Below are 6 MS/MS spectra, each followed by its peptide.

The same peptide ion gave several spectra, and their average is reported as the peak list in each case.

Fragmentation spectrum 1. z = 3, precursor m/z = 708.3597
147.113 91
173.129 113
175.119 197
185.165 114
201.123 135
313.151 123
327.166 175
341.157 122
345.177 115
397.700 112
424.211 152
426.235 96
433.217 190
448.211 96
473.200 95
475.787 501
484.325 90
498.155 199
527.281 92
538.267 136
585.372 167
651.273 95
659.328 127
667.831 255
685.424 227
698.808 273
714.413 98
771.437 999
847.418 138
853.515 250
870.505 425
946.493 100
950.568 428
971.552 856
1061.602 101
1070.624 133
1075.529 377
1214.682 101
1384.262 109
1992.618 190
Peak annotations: y_1+ = 147.11, y_6+ = 685.42, y_8+ = 853.52, y_9+ = 950.57, y_9++ = 475.79, b_8++ = 473.20, y_10-H2O+ = 1061.60, b_8-H3PO4+ = 847.42, b_8-H3PO4++ = 424.21, b_9-H3PO4+ = 946.49, b_10-H3PO4+ = 1075.53, b_10-H3PO4++ = 538.27, int(TV-CO) = 173.13, int(TV) = 201.12
Candidates, best first:
- T(+79.97)GNRHDLAVEPPAPTVLQK (0.90)
Mods: phosphorylation on T1; Matched intensity: 34%; Cleavages seen: 5 of 18; Species: Escherichia coli

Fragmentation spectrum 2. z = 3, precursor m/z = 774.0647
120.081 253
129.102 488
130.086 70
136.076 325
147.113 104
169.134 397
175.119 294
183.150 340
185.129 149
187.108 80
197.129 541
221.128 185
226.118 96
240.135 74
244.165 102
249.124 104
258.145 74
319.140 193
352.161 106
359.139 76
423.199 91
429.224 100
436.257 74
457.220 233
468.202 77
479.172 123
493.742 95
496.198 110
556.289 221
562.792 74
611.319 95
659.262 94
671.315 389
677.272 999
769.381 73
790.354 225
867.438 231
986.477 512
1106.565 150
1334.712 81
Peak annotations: y_2+ = 319.14, y_3+ = 479.17, y_5+ = 677.27, y_6+ = 790.35, y_8+ = 986.48, y_8++ = 493.74, b_2+ = 249.12, b_4+ = 457.22, b_5+ = 556.29, b_6+ = 671.32, b_8+ = 867.44, b_10++ = 562.79, b_11++ = 611.32, b_12+ = 1334.71, y_5-H2O+ = 659.26, b_10-H2O+ = 1106.57, a_2+ = 221.13, a_4+ = 429.22, int(PV-CO) = 169.13, int(PV) = 197.13, int(KE-H2O) = 240.14, int(KE) = 258.15, int(HVD) = 352.16, int(PTC(+57.02)) = 359.14, int(AHVD) = 423.20, int(PTC(+57.02)H) = 496.20, imm(F) = 120.08, imm(Y) = 136.08
Candidates, best first:
- TFAHVDPVKEPIPVIPTC(+57.02)HY (0.99)
Mods: carbamidomethylation on C18; Matched intensity: 76%; Cleavages seen: 12 of 19; Species: Escherichia coli

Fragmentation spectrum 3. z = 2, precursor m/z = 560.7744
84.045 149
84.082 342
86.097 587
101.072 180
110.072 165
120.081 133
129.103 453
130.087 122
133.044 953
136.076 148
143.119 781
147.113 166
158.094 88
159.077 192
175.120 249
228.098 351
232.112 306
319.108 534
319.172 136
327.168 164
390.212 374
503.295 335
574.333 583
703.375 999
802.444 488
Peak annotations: y_1+ = 175.12, y_3+ = 319.17, y_4+ = 390.21, y_5+ = 503.30, y_6+ = 574.33, y_7+ = 703.38, y_8+ = 802.44, b_2+ = 159.08, b_3+ = 319.11, y_1-NH3+ = 158.09, imm(E-H2O) = 84.05, imm(L/I) = 86.10, imm(C(cam)) = 133.04
Candidates, best first:
- TGC(+57.02)VEAIASGR (0.99)
Mods: carbamidomethylation on C3; Matched intensity: 63%; Cleavages seen: 8 of 10; Species: Escherichia coli

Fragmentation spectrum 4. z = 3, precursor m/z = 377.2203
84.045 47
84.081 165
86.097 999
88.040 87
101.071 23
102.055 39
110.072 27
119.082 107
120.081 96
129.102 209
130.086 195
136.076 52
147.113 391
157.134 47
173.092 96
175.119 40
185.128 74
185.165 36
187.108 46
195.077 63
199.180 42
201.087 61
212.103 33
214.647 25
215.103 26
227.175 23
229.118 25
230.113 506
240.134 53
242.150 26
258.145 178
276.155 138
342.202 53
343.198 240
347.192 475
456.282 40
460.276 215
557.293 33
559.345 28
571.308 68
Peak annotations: y_1+ = 147.11, y_2+ = 276.16, y_3+ = 347.19, y_4+ = 460.28, y_5+ = 559.35, b_2+ = 230.11, b_3+ = 343.20, b_4+ = 456.28, b_5+ = 571.31, y_1-H2O+ = 129.10, y_1-NH3+ = 130.09, y_2-H2O+ = 258.15, b_2-H2O+ = 212.10, int(IA-CO) = 157.13, int(AE-CO) = 173.09, int(IA) = 185.13, int(DV-CO) = 187.11, int(LI-CO) = 199.18, int(AE) = 201.09, int(DV) = 215.10, int(LI) = 227.18, int(ID) = 229.12, int(QL) = 242.15, int(LID) = 342.20, imm(E-H2O) = 84.05, imm(K-NH3) = 84.08, imm(L/I) = 86.10, imm(D) = 88.04, imm(Q) = 101.07, imm(E) = 102.06
Candidates, best first:
- TQLIDVIAEK (0.99)
Mods: none; Matched intensity: 90%; Cleavages seen: 8 of 9; Species: Escherichia coli

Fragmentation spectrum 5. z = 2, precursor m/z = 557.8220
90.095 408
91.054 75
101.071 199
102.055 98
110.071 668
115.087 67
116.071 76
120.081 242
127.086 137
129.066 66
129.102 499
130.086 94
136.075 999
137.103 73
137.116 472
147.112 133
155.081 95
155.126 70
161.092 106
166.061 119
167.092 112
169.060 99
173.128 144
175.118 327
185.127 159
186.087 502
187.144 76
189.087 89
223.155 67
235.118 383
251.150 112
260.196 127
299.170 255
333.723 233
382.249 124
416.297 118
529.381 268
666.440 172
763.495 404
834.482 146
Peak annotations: y_1+ = 175.12, y_3+ = 416.30, y_4+ = 529.38, y_5+ = 666.44, y_5++ = 333.72, y_6+ = 763.50, y_6++ = 382.25, b_2+ = 189.09, a_2+ = 161.09, int(HL-CO) = 223.16, int(PH) = 235.12, int(HL) = 251.15, imm(H) = 110.07, imm(Y) = 136.08
Candidates, best first:
- TSYPHLLKR (0.99)
Mods: none; Matched intensity: 47%; Cleavages seen: 6 of 8; Species: Escherichia coli

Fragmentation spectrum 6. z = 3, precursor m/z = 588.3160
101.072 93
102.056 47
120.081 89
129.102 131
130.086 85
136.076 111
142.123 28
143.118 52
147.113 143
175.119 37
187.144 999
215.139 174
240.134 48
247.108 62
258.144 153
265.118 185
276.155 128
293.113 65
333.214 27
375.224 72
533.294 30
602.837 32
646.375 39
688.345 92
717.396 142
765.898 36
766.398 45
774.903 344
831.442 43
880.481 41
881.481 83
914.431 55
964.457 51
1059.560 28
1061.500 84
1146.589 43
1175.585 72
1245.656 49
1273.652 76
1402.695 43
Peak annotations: y_1+ = 147.11, y_2+ = 276.16, y_3+ = 375.22, y_10++ = 602.84, y_12++ = 717.40, y_13++ = 774.90, y_14++ = 831.44, b_2+ = 215.14, y_1-H2O+ = 129.10, y_1-NH3+ = 130.09, y_2-H2O+ = 258.14, y_13-H2O++ = 765.90, a_2+ = 187.14, imm(Q) = 101.07, imm(E) = 102.06, imm(F) = 120.08, y_13-H2O++ 13C = 766.40
Candidates, best first:
- TLDTQGLRNEFLVEK (0.99)
Mods: none; Matched intensity: 66%; Cleavages seen: 7 of 14; Species: Escherichia coli

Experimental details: Organism: Escherichia coli. The peptide ions were fragmented by HCD.